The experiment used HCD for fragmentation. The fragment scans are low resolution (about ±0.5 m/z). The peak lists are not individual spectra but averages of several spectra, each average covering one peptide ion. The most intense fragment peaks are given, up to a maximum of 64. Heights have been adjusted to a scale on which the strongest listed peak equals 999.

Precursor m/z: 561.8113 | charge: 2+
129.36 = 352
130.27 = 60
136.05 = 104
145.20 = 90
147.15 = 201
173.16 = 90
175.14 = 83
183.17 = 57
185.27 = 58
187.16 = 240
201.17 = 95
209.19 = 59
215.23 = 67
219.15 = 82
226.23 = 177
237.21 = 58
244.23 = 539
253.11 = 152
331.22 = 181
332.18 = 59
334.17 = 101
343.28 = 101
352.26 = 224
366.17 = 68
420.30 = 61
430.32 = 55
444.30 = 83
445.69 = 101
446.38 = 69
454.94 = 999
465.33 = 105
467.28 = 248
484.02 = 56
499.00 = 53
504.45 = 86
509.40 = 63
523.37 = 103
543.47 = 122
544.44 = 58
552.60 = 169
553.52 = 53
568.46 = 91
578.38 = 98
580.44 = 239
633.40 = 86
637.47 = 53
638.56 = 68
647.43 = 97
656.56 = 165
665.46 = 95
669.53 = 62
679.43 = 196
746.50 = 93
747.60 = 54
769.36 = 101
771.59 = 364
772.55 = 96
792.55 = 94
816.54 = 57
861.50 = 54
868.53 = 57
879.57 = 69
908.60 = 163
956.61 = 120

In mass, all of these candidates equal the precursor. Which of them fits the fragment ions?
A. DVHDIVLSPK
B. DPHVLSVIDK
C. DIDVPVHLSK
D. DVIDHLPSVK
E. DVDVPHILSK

Answer: A
b and y ions matched: 17 for A, 3 for B, 4 for C, 8 for D and 7 for E.

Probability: 99%
Assigned peaks:
147.15  y1
187.16  a2
215.23  b2
226.23  y2-H2O
244.23  y2
331.22  y3
334.17  b3-H2O
352.26  b3
444.30  y4
454.94  y8 2+
467.28  b4
504.45  y9 2+
543.47  y5
544.44  y5 isotope
580.44  b5
638.56  y6-H2O
656.56  y6
679.43  b6
771.59  y7
772.55  y7 isotope
792.55  b7
861.50  b8-H2O
879.57  b8
908.60  y8